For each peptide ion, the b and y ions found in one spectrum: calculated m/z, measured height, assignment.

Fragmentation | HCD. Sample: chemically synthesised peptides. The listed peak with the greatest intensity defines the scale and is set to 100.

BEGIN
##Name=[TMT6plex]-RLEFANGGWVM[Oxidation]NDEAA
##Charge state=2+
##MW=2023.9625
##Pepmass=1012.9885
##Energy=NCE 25
m/z (Th), INTENSITY (%), Annotation
932.946, 100, b_14 2+
868.425, 94, b_13 2+
968.465, 83, b_15 2+
1359.737, 18, b_10
753.890, 15, b_11 2+
680.372, 14, b_10 2+
810.911, 14, b_12 2+
628.398, 11, b_3
960.546, 10, b_6
1260.669, 10, b_9
666.240, 9, y_6
846.503, 8, b_5
386.271, 7, b_1
775.466, 6, b_4
630.838, 5, b_9 2+
1017.568, 5, b_7
1074.589, 5, b_8
1506.772, 5, b_11
765.308, 4, y_7
499.355, 3, b_2
519.205, 3, y_5
1179.474, 3, y_11
290.135, 2, y_3
951.388, 2, y_8
1065.431, 2, y_10
161.092, 1, y_2
END

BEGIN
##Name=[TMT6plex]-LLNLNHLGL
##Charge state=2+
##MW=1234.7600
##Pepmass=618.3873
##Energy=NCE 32
m/z (Th), INTENSITY (%), Annotation
467.787, 100, b_6 2+
797.508, 73, b_5
524.329, 25, b_7 2+
552.840, 19, b_8 2+
683.465, 11, b_4
570.381, 9, b_3
934.567, 9, b_6
439.266, 7, y_4
343.254, 5, b_1
456.338, 5, b_2
302.207, 4, y_3
189.123, 2, y_2
END

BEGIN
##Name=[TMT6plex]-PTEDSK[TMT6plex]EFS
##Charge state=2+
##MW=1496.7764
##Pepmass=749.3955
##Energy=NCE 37
m/z (Th), INTENSITY (%), Annotation
672.340, 100, b_4
826.451, 75, y_5
623.340, 62, b_7 2+
696.874, 30, b_8 2+
557.313, 27, b_3
558.819, 23, b_6 2+
941.478, 19, y_6
428.271, 16, b_2
1070.520, 12, y_7
739.419, 11, y_4
759.372, 11, b_5
1171.568, 8, y_8
END

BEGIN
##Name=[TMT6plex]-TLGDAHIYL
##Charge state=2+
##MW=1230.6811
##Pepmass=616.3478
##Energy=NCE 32
m/z (Th), INTENSITY (%), Annotation
412.727, 100, b_6 2+
687.387, 41, b_5
469.269, 22, b_7 2+
824.446, 10, b_6
550.801, 6, b_8 2+
295.165, 5, y_2
END

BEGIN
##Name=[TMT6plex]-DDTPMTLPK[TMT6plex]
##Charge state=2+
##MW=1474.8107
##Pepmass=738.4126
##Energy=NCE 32
m/z (Th), INTENSITY (%), Annotation
473.328, 100, y_2
460.224, 63, b_2
561.272, 35, b_3
915.553, 31, y_6
1003.497, 29, b_7
890.413, 22, b_6
1016.601, 21, y_7
345.197, 12, b_1
586.413, 12, y_3
789.365, 11, b_5
687.460, 10, y_4
376.276, 8, y_1
1131.628, 5, y_8
818.501, 3, y_5
658.325, 1, b_4
END

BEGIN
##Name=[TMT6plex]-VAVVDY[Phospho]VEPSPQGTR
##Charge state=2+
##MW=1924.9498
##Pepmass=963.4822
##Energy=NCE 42
m/z (Th), INTENSITY (%), Annotation
400.276, 100, b_2
329.239, 80, b_1
499.344, 47, b_3
742.384, 44, y_7
713.440, 31, b_5
175.119, 26, y_1
558.299, 22, y_5
598.413, 14, b_4
333.188, 12, y_3
956.469, 8, b_6
276.167, 6, y_2
871.427, 4, y_8
1213.525, 4, y_10
1055.538, 3, b_7
461.247, 2, y_4
645.331, 2, y_6
970.495, 2, y_9
1184.580, 2, b_8
1328.552, 1, y_11
1427.620, 1, y_12
END

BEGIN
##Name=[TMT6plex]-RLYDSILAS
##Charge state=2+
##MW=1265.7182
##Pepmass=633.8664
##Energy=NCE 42
m/z (Th), INTENSITY (%), Annotation
389.226, 100, b_4 2+
432.742, 52, b_5 2+
489.285, 29, b_6 2+
777.446, 25, b_4
864.478, 16, b_5
977.562, 8, b_6
386.271, 7, b_1
662.419, 2, b_3
290.171, 1, y_3
499.355, 1, b_2
END